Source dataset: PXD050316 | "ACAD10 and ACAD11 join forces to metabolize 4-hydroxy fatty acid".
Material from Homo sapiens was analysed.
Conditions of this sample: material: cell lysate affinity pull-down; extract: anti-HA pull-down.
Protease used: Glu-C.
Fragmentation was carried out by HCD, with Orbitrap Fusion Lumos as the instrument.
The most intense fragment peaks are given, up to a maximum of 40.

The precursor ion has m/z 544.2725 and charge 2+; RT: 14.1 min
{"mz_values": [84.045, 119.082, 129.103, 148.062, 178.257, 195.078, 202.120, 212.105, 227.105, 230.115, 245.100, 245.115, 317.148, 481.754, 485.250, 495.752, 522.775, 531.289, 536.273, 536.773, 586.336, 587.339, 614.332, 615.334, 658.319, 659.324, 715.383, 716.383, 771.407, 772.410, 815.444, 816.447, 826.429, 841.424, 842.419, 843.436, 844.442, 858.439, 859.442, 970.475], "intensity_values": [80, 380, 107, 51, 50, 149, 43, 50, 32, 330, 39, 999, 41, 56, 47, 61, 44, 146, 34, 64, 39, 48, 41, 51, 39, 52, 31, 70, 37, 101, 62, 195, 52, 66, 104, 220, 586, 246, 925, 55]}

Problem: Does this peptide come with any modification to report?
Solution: No, none.

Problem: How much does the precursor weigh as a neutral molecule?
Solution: 1086.530 Da. Working: subtract the proton mass 1.00728 from the m/z, then multiply by 2.

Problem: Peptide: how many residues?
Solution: 9 residues long.

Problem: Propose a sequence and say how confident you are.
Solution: TQSLREQPE, 0.99

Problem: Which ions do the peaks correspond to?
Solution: immonium E-H2O (84.05), y1 (148.06), a2 (202.12), b2-H2O (212.11), y2-H2O (227.11), b2 (230.12), y2 (245.12), b3 (317.15), b5 (586.34), y5 (658.32), b6 (715.38), y6 (771.41), a7 (815.44), b7 (843.44), y7 (858.44)

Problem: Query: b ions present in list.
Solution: b2, b3, b5, b6 and b7.

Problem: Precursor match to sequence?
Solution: Theoretical m/z 544.2726; mass error -0.1 ppm.

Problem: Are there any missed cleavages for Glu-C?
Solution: 1: after E6.

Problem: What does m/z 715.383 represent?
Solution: The peak at m/z 715.383 belongs to b6, i.e. the first 6 residues (TQSLRE), charge 1+.